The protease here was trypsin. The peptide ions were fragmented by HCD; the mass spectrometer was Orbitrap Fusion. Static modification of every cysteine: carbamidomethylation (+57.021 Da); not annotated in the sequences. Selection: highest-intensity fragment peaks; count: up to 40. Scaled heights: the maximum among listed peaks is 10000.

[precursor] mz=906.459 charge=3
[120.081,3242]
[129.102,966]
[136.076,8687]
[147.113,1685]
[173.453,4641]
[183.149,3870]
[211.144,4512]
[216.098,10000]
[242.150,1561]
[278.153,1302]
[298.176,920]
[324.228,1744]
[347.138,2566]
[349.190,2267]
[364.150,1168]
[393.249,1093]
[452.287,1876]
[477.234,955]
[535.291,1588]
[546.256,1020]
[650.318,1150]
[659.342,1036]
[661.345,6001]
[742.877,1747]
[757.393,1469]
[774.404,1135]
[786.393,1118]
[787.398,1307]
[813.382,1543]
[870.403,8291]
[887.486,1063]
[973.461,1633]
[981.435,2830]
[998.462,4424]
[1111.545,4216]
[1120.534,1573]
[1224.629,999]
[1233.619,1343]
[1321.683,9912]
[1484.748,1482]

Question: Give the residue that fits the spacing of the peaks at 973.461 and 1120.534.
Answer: Delta = 147.073; match: phenylalanine (F) (residue mass 147.068).

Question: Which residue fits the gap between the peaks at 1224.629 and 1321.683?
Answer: Subtraction gives 97.054, which matches the residue mass of proline (P) (97.053).

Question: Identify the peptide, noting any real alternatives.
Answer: SQMPISISEFLYPLLQGYDSVAMK
Chance of being right: 0.99
Competing matches: nothing close

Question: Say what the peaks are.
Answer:
147.113 → y1 +K
278.153 → y2 +M
349.190 → y3 +A
535.291 → y5 +SV
650.318 → y6 +D
813.382 → y7 +Y
870.403 → y8 +G
998.462 → y9 +Q
1111.545 → y10 +L
1224.629 → y11 +L
1321.683 → y12 +P
661.345 → y12++
1484.748 → y13 +Y
742.877 → y13++
216.098 → b2 +SQ
347.138 → b3 +M
757.393 → b7
973.461 → b9 +SE
1120.534 → b10 +F
1233.619 → b11 +L
129.102 → y1-H2O
981.435 → y9-NH3
183.149 → int PI-CO
211.144 → int PI
242.150 → int LQ
298.176 → int PIS
324.228 → int PLL
364.150 → int SEF
452.287 → int PLLQ
477.234 → int ISEF
120.081 → imm F
136.076 → imm Y